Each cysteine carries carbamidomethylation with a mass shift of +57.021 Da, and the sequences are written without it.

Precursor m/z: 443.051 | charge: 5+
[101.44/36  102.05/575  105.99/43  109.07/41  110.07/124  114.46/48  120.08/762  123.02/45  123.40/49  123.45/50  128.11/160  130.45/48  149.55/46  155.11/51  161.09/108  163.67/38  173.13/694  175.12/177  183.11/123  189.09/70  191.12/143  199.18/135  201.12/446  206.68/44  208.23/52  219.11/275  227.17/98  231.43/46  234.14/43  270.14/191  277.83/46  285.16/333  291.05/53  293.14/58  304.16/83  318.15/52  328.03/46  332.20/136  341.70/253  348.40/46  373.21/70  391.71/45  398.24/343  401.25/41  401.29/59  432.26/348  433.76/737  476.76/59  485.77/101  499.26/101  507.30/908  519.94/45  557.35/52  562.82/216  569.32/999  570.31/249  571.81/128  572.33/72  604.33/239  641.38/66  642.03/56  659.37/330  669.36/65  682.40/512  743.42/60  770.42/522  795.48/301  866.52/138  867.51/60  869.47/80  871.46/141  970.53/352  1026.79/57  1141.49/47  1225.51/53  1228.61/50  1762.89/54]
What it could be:
* VTSIADRLNVEFALIHKER 99%
PTMs: none | Calculated mass: 2210.2172 Da | Share of listed intensity explained: 75%
Peaks accounted for: y1 at 175.12 | y2 at 304.16 | y3 at 432.26 | y4 at 569.32 | y4++ at 285.16 | y5 at 682.40 | y5++ at 341.70 | y6 at 795.48 | y6++ at 398.24 | y7 at 866.52 | y7++ at 433.76 | y8++ at 507.30 | y9++ at 571.81 | y15+++ at 604.33 | y16+++ at 642.03 | b2 at 201.12 | b9 at 970.53 | b9++ at 485.77 | y9-H2O++ at 562.82 | b2-H2O at 183.11 | b3-H2O at 270.14 | a2 at 173.13 | internal-TS-CO at 161.09 | internal-TS at 189.09 | internal-FA-CO at 191.12 | internal-LI-CO at 199.18 | internal-FA at 219.11 | internal-LI at 227.17 | internal-FAL at 332.20 | internal-TSIA at 373.21 | internal-DRLN at 499.26 | imm(E) at 102.05 | imm(H) at 110.07 | imm(F) at 120.08

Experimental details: The sample was sourced from Homo sapiens. The enzyme used for digestion was trypsin. How were the ions fragmented? By HCD.